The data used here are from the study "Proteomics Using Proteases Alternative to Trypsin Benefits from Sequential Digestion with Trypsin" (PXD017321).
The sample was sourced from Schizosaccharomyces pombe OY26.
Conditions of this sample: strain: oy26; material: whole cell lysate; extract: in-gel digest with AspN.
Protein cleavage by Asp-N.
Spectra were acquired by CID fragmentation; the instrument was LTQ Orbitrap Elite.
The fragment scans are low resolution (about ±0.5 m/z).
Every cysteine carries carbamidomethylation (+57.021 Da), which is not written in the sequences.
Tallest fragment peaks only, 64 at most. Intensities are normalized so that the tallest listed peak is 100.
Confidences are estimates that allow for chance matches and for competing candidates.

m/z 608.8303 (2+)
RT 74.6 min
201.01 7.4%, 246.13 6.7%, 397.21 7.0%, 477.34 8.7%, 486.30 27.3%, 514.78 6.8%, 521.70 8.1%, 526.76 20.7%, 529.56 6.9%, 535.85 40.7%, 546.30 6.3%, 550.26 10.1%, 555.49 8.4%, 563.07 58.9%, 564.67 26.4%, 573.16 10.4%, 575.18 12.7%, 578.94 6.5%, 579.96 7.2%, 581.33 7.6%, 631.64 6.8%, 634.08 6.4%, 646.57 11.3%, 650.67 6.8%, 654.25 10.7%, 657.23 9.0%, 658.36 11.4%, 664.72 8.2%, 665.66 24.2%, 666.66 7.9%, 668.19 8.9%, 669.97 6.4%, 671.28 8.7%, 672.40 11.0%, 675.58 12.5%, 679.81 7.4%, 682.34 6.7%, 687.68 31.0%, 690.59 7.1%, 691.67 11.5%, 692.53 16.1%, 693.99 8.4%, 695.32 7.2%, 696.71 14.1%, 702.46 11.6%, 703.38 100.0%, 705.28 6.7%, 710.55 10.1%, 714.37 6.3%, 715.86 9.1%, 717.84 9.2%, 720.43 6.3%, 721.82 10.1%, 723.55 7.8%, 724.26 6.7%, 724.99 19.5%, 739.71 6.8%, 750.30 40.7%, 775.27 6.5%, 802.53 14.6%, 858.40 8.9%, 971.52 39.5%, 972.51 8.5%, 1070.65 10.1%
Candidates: {"DVTVSERALVGA": 0.98}
Molecular formula: C51H89N15O19 | Calculated mass: 1215.6459 Da | Precursor mass error: +0.1 ppm | Intensity explained: 15% | Bonds covered: 4 of 11 | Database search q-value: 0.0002 | From protein: Translation initiation factor eIF2B subunit gamma (tif223, P56288) | Species: Schizosaccharomyces pombe | Measured neutral mass: 1215.646 Da
Annotation:
y3: 246.13
b4-H2O: 397.21
b10²⁺: 535.85
y8: 802.53
b8: 858.40
b9: 971.52
b9 iso1: 972.51
b10: 1070.65